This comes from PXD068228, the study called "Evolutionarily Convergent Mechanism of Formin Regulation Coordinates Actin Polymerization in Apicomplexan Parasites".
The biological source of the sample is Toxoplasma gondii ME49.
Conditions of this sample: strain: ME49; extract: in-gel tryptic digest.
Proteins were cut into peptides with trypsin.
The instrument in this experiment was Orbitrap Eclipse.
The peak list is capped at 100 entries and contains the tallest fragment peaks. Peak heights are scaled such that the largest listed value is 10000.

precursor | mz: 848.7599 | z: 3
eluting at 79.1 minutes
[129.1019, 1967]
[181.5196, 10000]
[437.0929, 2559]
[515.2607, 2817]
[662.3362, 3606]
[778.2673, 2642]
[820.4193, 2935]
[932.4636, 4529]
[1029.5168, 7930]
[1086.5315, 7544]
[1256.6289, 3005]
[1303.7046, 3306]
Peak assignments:
y5: 662.34
y9: 932.46
y10: 1029.52
y10 2+: 515.26
y11: 1086.53
y13: 1256.63
Potential peptides:
  LAQQFGAASGSAGAAGLGPGGGVLEMNR, probability 60%
  something unlisted, probability 40%
Neutral mass: 2543.258 Da